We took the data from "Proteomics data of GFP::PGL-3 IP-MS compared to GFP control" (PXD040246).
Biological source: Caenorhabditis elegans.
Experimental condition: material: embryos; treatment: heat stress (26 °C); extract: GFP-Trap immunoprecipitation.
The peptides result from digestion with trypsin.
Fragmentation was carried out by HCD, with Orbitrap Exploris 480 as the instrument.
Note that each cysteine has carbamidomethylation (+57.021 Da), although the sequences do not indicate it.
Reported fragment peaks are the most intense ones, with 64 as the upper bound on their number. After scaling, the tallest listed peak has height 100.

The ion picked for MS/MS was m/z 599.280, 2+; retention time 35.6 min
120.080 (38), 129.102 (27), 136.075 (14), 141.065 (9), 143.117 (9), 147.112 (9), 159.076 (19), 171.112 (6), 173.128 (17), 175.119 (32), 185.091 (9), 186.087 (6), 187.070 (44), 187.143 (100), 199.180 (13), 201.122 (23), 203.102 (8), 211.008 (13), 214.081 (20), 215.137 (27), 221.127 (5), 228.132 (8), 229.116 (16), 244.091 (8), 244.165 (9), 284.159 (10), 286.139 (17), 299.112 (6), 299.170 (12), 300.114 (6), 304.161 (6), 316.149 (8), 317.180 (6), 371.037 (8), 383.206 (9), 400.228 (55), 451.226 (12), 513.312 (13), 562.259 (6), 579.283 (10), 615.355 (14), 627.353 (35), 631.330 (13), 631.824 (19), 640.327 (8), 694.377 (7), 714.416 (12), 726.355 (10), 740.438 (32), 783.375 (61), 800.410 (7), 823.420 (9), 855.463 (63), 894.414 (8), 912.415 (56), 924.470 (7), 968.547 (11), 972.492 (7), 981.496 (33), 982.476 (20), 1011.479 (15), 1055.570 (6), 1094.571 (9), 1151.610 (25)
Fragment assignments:
- 175.119: y_1+
- 304.161: y_2+
- 451.226: y_3+
- 579.283: y_4+
- 726.355: y_5+
- 783.375: y_6+
- 912.415: y_7+
- 1011.479: y_8+
- 187.070: b_2+
- 286.139: b_3+
- 562.259: y_4-NH3+
- 159.076: a_2+
- 120.080: imm F
Peptide: GEVEGFQFER
Match confidence: 99%
Competing matches: -
PTMs: none
Elemental formula: C53H76N14O18
Matched intensity: 28%
Cleavages seen: 8 of 9
Organism: Caenorhabditis elegans
Neutral mass: 1196.545 Da